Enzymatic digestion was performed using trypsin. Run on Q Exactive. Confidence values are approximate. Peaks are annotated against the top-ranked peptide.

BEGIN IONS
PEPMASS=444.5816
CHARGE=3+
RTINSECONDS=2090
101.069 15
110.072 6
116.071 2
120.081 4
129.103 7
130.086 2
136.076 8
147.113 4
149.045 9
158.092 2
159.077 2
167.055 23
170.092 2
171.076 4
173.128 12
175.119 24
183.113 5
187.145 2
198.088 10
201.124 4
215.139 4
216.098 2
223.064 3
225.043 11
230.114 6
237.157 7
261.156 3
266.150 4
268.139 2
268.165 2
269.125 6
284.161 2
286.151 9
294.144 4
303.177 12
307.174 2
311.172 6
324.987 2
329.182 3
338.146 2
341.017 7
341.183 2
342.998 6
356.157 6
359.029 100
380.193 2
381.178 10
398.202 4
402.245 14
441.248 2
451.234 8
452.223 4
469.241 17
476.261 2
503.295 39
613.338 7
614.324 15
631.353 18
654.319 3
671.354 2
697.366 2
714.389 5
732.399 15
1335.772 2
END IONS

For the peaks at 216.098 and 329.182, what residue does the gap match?
It works out to 113.084, which fits leucine or isoleucine (L/I) (residue mass 113.084).

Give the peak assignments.
101.069 -> a1; 158.092 -> y1-17; 159.077 -> SA internal; 173.128 -> SI-28 internal; 175.119 -> y1; 183.113 -> SI-18 internal; 187.145 -> IT-28 internal; 198.088 -> b2-18; 201.124 -> SI internal; 215.139 -> IT internal; 216.098 -> b2; 230.114 -> TQ internal; 286.151 -> y2-17; 303.177 -> y2; 307.174 -> y5-18^2; 311.172 -> b3-18; 329.182 -> b3; 398.202 -> b4-18; 402.245 -> y3; 469.241 -> b5-18; 503.295 -> y4; 613.338 -> y5-18; 614.324 -> y5-17; 631.353 -> y5; 714.389 -> y6-18; 732.399 -> y6

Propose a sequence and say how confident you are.
QSISAITQTVQR
Match confidence: very strong, 99%

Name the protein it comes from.
Adenylate/guanylate cyclase catalytic (TPE_0017, S5ZR62, Treponema pedis), residues 322 to 333.

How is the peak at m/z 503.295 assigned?
m/z 503.295 is due to y4, that is, the last 4 residues (TVQR), charge 1+.

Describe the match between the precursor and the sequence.
Calculated m/z 444.5808 implies an error of +1.9 ppm.